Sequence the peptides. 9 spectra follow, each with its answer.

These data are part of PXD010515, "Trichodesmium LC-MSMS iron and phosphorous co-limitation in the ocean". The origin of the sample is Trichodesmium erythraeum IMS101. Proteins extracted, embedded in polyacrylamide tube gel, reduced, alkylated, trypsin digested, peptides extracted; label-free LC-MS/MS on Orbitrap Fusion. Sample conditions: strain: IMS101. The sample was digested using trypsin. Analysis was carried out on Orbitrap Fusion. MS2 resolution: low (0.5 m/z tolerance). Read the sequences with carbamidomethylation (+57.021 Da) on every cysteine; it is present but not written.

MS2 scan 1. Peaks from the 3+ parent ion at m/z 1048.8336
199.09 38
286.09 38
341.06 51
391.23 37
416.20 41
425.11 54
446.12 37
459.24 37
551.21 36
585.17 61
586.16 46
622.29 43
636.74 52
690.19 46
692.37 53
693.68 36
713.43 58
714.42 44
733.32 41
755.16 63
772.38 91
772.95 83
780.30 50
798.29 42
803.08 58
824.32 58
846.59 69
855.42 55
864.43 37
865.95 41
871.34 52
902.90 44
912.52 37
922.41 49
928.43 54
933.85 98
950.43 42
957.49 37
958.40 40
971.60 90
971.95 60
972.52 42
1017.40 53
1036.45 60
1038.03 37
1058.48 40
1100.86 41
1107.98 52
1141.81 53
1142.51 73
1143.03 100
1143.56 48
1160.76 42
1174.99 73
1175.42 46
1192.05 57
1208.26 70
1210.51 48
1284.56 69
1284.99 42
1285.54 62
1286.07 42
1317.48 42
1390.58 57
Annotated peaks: [(690.19, "y6"), (772.38, "y14++"), (798.29, "b7"), (922.41, "y17++"), (971.60, "y18++"), (1036.45, "y19++"), (1100.86, "y20++"), (1175.42, "y10")]
Putative peptide: TNSPIWVM[+15.9949]EEVIADASIPVDRDADEAER
Confidence: 90%

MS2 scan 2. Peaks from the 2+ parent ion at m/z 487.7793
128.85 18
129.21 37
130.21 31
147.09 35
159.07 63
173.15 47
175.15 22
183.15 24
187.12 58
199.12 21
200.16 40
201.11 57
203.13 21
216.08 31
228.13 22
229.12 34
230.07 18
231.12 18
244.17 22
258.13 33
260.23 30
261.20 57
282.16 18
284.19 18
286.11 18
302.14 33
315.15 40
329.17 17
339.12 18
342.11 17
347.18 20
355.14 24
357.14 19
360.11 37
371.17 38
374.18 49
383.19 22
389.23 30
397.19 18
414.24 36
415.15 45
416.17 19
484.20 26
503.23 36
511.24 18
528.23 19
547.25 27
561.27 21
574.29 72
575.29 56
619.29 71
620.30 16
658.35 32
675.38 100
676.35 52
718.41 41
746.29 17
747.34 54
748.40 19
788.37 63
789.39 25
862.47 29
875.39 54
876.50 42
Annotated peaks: [(147.09, "y1"), (159.07, "a2"), (187.12, "b2"), (261.20, "y2"), (282.16, "b3-H2O"), (357.14, "y3-NH3"), (374.18, "y3"), (383.19, "b4-H2O"), (503.23, "y4"), (574.29, "y5"), (675.38, "y6"), (676.35, "y6 isotope"), (788.37, "y7"), (789.39, "y7 isotope"), (875.39, "y8")]
Putative peptide: VSLTAELNK
Confidence: 99%

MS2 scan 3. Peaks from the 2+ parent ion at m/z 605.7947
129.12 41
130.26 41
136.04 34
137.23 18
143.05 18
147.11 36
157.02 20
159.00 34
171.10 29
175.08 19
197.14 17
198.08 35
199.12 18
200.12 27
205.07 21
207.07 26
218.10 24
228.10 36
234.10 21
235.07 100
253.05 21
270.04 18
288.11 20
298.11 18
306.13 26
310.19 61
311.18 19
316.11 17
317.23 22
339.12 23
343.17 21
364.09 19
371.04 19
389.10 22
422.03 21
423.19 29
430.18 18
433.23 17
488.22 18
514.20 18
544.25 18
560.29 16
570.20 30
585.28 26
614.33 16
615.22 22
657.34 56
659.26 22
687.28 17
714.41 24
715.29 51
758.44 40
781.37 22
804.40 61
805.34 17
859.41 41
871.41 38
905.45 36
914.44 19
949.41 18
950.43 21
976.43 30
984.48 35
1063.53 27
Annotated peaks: [(129.12, "y1-H2O"), (136.04, "immonium Y"), (147.11, "y1"), (207.07, "a2"), (235.07, "b2"), (288.11, "b3-H2O"), (306.13, "b3"), (310.19, "y2"), (389.10, "b4-H2O"), (423.19, "y3"), (570.20, "y4"), (657.34, "y5"), (804.40, "y6"), (805.34, "y6 isotope"), (905.45, "y7"), (976.43, "y8"), (1063.53, "y9")]
Putative peptide: M[+15.9949]SATFSFLYK
Confidence: 99%

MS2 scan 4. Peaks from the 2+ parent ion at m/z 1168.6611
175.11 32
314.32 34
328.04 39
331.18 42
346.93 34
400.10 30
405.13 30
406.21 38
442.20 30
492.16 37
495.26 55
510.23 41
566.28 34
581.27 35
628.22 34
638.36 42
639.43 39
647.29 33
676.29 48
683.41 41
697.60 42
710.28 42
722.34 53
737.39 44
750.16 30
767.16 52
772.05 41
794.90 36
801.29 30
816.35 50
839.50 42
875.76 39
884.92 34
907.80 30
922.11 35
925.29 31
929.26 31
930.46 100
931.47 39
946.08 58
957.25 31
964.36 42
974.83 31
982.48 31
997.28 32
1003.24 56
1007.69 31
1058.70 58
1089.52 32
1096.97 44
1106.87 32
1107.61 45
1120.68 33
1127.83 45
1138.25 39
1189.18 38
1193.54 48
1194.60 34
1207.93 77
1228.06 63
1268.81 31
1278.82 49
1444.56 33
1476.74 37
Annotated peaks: [(314.32, "b3"), (331.18, "y3"), (442.20, "y4-H2O"), (801.29, "b16++"), (930.46, "y8"), (931.47, "y8 isotope"), (1058.70, "y9 or b11"), (1278.82, "y11")]
Putative peptide: LVTITGASTITGYKPPIYEIAK
Confidence: 90%

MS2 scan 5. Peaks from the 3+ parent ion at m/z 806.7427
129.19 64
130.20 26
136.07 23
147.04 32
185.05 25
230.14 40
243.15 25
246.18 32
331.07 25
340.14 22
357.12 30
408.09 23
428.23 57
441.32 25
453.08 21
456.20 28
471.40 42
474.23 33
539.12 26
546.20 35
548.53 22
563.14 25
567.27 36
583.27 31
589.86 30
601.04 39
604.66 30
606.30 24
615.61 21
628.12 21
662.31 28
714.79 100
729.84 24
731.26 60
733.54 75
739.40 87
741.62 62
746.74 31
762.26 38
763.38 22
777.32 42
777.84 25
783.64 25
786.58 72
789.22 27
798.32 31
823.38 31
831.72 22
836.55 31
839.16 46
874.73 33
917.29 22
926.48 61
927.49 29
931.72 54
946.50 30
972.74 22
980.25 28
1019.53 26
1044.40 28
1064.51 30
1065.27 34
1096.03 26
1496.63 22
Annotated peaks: [(147.04, "y1"), (230.14, "b2"), (246.18, "y2"), (456.20, "y4-H2O"), (474.23, "y4"), (563.14, "b10++"), (746.74, "b13++"), (798.32, "y14++"), (823.38, "b7"), (926.48, "y8"), (927.49, "y8 isotope"), (972.74, "b17++"), (1019.53, "b9-H2O"), (1496.63, "y13")]
Putative peptide: TKAEVFFVDSACHPQNIEVVK
Confidence: 90%

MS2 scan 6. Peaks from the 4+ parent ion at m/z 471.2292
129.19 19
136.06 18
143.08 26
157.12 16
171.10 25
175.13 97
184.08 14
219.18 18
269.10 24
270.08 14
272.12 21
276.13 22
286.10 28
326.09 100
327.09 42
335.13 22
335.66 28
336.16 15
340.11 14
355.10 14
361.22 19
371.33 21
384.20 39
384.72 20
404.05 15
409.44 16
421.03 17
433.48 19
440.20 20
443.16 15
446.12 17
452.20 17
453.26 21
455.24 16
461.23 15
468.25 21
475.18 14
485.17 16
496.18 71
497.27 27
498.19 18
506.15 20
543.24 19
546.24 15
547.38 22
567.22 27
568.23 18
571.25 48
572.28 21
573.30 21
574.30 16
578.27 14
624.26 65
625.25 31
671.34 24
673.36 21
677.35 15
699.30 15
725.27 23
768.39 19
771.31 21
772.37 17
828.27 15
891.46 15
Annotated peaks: [(136.06, "immonium Y"), (384.20, "y7++"), (446.12, "b4-H2O"), (673.36, "b11++")]
Putative peptide: TAYQEM[+15.9949]YIVETGIYGK
Confidence: 90%

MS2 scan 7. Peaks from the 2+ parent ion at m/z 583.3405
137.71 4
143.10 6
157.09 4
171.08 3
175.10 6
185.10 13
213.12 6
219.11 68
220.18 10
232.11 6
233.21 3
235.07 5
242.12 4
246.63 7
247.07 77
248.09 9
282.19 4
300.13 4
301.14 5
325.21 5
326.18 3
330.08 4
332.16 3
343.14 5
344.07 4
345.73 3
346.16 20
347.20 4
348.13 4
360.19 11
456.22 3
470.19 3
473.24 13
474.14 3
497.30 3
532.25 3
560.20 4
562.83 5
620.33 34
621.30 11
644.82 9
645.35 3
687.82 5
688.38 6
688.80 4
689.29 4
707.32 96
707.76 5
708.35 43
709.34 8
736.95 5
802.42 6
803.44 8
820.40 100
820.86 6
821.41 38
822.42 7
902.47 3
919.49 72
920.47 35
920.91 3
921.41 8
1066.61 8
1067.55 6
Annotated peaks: [(157.09, "y1-H2O"), (175.10, "y1"), (219.11, "a2"), (232.11, "y2"), (247.07, "b2"), (343.14, "y3-NH3"), (346.16, "b3"), (360.19, "y3"), (456.22, "y4-NH3"), (473.24, "y4"), (474.14, "y4 isotope"), (620.33, "y5"), (621.30, "y5 isotope"), (707.32, "y6"), (802.42, "y7-H2O"), (803.44, "y7-NH3"), (820.40, "y7"), (902.47, "y8-NH3"), (919.49, "y8"), (920.47, "y8 isotope"), (1066.61, "y9"), (1067.55, "y9 isotope")]
Putative peptide: VFVLSFLQGR
Confidence: 99%

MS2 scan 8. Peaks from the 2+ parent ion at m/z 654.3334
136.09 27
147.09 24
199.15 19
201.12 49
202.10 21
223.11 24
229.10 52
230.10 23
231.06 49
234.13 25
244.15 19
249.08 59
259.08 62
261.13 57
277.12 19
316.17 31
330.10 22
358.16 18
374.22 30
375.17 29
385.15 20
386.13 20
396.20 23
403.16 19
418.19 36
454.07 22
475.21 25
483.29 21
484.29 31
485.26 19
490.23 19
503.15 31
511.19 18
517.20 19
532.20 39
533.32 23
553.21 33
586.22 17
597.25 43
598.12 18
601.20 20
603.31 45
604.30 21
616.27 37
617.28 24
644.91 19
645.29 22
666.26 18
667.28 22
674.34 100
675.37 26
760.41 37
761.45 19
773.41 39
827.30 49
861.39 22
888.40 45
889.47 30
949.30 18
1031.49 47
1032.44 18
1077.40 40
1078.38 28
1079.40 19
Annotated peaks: [(147.09, "y1"), (244.15, "y2-NH3"), (249.08, "a2"), (259.08, "b2-H2O"), (261.13, "y2"), (277.12, "b2"), (316.17, "b3-H2O"), (374.22, "y3"), (403.16, "b4-H2O"), (475.21, "y4"), (517.20, "b5-H2O"), (532.20, "y5"), (603.31, "y6"), (604.30, "y6 isotope"), (616.27, "b6-H2O"), (645.29, "precursor-H2O++"), (674.34, "y7"), (675.37, "y7 isotope"), (773.41, "y8"), (1031.49, "y11"), (1032.44, "y11 isotope")]
Putative peptide: EFGSNVAAGTINK
Confidence: 99%

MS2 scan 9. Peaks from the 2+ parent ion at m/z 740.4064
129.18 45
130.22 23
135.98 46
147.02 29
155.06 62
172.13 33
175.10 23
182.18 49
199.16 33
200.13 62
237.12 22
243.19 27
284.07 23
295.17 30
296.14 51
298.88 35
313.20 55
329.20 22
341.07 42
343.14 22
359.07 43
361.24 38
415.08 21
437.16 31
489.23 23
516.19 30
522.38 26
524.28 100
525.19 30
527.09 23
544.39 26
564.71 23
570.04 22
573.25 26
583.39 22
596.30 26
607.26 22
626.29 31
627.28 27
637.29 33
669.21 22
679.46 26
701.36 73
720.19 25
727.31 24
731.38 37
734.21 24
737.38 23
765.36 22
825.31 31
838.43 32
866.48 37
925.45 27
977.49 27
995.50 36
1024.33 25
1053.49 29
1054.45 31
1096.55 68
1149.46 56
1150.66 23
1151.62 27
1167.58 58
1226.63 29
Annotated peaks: [(135.98, "immonium Y"), (147.02, "y1"), (172.13, "a2"), (200.13, "b2"), (243.19, "y2-NH3"), (295.17, "b3-H2O"), (296.14, "b3-NH3"), (313.20, "b3"), (343.14, "y3-H2O"), (361.24, "y3"), (489.23, "y8-H2O++"), (524.28, "y4"), (525.19, "y4 isotope"), (596.30, "b6-H2O"), (637.29, "y5"), (731.38, "precursor-H2O++"), (765.36, "y6"), (866.48, "y7"), (977.49, "y8-H2O"), (995.50, "y8"), (1096.55, "y9"), (1167.58, "y10")]
Putative peptide: QAIATETQIYTLK
Confidence: 99%